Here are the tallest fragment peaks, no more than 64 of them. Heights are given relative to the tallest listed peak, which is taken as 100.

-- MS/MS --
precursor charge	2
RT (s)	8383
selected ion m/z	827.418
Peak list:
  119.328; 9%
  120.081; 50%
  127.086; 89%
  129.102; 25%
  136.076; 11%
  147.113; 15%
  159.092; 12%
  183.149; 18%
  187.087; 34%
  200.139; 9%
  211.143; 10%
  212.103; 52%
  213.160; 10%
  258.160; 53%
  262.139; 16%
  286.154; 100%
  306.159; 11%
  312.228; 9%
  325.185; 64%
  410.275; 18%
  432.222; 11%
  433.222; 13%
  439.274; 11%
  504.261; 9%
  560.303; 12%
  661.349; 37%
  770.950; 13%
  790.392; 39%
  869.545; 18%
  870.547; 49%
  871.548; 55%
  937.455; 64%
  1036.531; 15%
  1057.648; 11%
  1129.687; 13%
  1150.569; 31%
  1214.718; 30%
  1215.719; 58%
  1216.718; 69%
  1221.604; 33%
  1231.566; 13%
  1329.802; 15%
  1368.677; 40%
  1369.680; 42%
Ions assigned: {"120.081": "imm(F)", "129.102": "y1-18", "147.113": "y1", "159.092": "imm(W)", "258.160": "a2", "262.139": "y2", "286.154": "b2", "432.222": "int. FANV", "433.222": "b3", "504.261": "b4", "560.303": "y5", "661.349": "y6", "790.392": "y7", "937.455": "y8", "1036.531": "y9", "1150.569": "y10", "1221.604": "y11", "1368.677": "y12", "1369.680": "y12 isotope"}
ID: VWFANVFETGQIDK (99%)
Chemical formula: C78H112N18O22
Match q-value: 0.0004
Measured neutral mass: 1652.821 Da

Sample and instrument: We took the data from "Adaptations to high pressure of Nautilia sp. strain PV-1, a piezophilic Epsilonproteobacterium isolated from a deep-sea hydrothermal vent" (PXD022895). Source species: Nautilia sp. PV-1. Conditions of this sample: strain: PV-1; material: cells; genome: NZ_CP026530. The sample was digested using trypsin. Analysis was carried out on Q Exactive HF.